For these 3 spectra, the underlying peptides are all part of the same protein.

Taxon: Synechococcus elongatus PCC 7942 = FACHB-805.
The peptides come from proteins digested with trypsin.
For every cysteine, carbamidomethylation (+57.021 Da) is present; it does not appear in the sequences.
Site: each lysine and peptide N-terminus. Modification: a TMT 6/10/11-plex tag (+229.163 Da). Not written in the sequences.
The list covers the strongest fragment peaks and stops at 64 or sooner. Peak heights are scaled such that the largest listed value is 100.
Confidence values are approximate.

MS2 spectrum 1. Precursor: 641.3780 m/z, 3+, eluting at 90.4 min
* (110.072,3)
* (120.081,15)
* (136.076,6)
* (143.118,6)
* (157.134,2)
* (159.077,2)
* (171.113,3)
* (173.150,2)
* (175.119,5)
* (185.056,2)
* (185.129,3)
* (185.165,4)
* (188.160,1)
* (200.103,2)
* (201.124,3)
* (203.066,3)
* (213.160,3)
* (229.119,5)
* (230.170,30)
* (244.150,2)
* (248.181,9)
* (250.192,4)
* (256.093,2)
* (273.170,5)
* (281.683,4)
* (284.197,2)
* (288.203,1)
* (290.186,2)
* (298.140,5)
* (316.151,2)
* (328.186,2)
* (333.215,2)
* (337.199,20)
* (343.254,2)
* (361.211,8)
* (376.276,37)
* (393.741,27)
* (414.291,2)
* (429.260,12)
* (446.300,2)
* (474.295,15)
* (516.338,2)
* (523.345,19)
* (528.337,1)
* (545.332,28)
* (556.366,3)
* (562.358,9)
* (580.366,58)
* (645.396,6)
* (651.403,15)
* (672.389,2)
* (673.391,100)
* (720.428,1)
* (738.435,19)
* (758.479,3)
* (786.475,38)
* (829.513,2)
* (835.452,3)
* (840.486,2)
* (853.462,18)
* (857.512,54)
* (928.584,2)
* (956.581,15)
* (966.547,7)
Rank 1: MLAQLAVLDSAGFK
Match probability: 99%
Peak identities: 120.081 is Imm-F; 143.118 is internal AV-28; 157.134 is internal LA-28; 159.077 is internal SA; 171.113 is internal AV; 185.056 is internal DS-18; 185.129 is internal LA; 185.165 is internal VL-28; 200.103 is internal AQ; 201.124 is internal LD-28; 203.066 is internal DS; 213.160 is internal VL; 229.119 is internal LD; 230.170 is whole tag; 284.197 is internal LAV; 298.140 is internal LDS-18; 316.151 is internal LDS; 328.186 is internal VLD; 333.215 is a1; 361.211 is b1; 376.276 is y1; 446.300 is a2; 474.295 is b2; 523.345 is y2; 545.332 is b3; 562.358 is y3-18; 580.366 is y3; 645.396 is a4; 651.403 is y4; 673.391 is b4; 720.428 is y5-18; 738.435 is y5; 758.479 is a5; 786.475 is b5; 829.513 is a6; 835.452 is y6-18; 840.486 is b6-17; 853.462 is y6; 857.512 is b6; 928.584 is a7; 956.581 is b7; 966.547 is y7

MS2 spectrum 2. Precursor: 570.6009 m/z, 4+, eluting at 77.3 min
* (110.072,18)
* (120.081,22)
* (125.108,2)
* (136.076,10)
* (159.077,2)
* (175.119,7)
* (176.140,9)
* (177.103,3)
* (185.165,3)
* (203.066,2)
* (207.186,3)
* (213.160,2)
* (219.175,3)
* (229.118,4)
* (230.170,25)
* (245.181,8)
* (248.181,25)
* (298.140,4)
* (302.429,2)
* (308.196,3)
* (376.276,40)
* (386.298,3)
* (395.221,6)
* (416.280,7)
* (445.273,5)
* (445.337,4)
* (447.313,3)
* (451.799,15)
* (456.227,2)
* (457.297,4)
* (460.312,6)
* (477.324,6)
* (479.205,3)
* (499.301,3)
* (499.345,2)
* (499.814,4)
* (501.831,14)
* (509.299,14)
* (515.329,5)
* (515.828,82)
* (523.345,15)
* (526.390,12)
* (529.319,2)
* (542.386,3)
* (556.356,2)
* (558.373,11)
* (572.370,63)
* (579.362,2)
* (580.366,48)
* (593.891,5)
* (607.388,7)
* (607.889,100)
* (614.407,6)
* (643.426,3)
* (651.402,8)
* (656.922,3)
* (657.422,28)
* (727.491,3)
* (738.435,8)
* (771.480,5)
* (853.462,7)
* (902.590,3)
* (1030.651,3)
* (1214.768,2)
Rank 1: KMLAQLAVLDSAGFK
Match probability: 99%
Peak identities: 120.081 is Imm-F; 159.077 is internal SA; 185.165 is internal VL-28; 203.066 is internal DS; 213.160 is internal VL; 229.118 is internal LD; 230.170 is whole tag; 376.276 is y1; 416.280 is b3^2; 451.799 is b4^2; 515.828 is b5^2; 523.345 is y2; 572.370 is b6^2; 580.366 is y3; 607.889 is b7^2; 651.402 is y4; 657.422 is b8^2; 738.435 is y5; 771.480 is b10^2; 853.462 is y6; 902.590 is b4; 1030.651 is b5; 1214.768 is b7

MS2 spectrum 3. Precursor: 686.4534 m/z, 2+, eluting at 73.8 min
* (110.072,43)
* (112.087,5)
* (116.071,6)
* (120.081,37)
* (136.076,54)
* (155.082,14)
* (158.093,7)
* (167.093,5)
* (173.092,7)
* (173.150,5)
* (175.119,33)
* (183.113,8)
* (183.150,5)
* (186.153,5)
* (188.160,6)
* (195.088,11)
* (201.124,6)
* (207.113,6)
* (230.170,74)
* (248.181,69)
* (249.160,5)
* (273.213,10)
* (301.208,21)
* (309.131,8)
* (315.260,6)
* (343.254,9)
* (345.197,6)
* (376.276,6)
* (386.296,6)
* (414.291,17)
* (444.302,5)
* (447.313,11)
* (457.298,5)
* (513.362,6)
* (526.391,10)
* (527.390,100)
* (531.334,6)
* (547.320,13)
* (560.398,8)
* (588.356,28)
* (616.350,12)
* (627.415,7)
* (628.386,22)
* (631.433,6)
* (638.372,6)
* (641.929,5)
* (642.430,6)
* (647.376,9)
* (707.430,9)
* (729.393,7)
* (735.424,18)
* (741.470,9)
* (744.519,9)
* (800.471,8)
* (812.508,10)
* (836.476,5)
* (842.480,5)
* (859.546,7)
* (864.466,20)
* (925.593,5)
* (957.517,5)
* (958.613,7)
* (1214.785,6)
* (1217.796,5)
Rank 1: AIVDLALKA
Match probability: 99%
Peak identities: 230.170 is whole tag; 273.213 is a1; 301.208 is b1; 386.296 is a2; 414.291 is b2; 447.313 is y2; 513.362 is b3; 560.398 is y3; 628.386 is b4; 631.433 is y4; 641.929 is b8^2; 642.430 is b8^2 M+1; 741.470 is b5; 744.519 is y5; 812.508 is b6; 859.546 is y6; 925.593 is b7; 958.613 is y7

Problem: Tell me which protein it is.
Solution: Large ribosomal subunit protein bL20 (rplT, Q31NR2).

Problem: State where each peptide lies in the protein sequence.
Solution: KMLAQLAVLDSAGFK (93-107), MLAQLAVLDSAGFK (94-107), AIVDLALKA (108-116).

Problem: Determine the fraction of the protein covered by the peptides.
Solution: 24 of its 116 residues (21%).